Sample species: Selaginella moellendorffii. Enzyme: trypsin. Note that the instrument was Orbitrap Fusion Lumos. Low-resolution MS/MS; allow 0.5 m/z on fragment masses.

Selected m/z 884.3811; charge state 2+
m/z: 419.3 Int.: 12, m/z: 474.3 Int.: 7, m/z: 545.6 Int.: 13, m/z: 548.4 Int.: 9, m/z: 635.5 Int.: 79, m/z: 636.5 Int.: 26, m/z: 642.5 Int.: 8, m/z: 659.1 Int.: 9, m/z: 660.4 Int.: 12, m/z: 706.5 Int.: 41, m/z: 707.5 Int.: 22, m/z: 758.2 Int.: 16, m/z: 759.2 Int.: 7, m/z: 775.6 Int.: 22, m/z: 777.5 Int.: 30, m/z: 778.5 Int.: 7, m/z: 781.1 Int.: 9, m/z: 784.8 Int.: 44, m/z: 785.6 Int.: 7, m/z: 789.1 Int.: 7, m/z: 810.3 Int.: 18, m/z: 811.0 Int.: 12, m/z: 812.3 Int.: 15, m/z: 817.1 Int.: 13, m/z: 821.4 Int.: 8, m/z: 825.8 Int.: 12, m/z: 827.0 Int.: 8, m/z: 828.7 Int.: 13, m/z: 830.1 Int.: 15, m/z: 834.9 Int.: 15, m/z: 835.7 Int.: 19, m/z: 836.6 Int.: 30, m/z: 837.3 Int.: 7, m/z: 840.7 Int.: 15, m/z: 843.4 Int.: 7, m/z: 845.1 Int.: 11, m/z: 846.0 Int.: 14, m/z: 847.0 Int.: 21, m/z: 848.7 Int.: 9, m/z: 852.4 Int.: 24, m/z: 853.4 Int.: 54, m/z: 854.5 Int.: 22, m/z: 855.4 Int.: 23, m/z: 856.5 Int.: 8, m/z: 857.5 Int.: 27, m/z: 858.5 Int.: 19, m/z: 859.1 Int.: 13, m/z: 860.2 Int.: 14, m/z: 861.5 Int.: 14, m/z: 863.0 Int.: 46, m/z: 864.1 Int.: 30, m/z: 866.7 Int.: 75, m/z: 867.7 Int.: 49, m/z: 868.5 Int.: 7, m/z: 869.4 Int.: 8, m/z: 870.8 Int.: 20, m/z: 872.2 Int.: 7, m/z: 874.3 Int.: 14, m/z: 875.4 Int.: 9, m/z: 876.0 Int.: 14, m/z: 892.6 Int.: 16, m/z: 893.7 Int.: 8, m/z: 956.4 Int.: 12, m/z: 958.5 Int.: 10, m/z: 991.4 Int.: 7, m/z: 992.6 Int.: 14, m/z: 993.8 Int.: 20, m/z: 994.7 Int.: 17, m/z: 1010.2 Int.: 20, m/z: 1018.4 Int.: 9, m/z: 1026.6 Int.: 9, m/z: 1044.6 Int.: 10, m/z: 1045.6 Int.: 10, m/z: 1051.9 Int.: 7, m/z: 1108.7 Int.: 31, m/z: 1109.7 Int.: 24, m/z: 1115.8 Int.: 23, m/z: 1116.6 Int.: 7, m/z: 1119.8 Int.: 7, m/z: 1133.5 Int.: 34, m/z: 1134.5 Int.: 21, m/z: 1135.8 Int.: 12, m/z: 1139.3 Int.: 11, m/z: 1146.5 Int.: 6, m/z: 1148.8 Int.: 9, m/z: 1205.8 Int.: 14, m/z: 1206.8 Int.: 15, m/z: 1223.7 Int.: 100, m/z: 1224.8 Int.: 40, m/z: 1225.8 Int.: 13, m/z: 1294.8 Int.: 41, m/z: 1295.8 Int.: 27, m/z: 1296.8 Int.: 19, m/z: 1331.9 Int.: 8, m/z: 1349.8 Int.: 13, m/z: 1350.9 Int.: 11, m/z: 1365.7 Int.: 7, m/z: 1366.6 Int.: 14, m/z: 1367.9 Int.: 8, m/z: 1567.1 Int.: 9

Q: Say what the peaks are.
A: 419.3 (y4) | 548.4 (y5 +E) | 635.5 (y6 +S) | 706.5 (y7 +A) | 777.5 (y8 +A) | 892.6 (y9 +D) | 993.8 (y10 +T) | 1108.7 (y11 +D) | 1223.7 (y12 +D) | 1294.8 (y13 +A) | 1365.7 (y14 +A) | 784.8 (y16^2 +SD) | 474.3 (b5) | 545.6 (b6 +A) | 660.4 (b7 +D) | 775.6 (b8 +D) | 991.4 (b10 +TD) | 1133.5 (b12 +AA) | 1349.8 (b14 +SE) | 642.5 (b7-18) | 1044.6 (b11-18) | 636.5 (y6 iso1) | 707.5 (y7 iso1) | 778.5 (y8 iso1) | 893.7 (y9 iso1) | 1109.7 (y11 iso1) | 1134.5 (b12 iso1) | 1224.8 (y12 iso1) | 1295.8 (y13 iso1) | 1350.9 (b14 iso1)

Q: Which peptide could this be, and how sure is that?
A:
1. VTSDAADDTDAASESQGK 99%

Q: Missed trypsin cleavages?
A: Missed sites: 0.

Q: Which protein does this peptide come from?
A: SEC7 domain-containing protein (SELMODRAFT_101122, D8RTD8), residues 880 to 897; number of other genes with the same peptide: 1.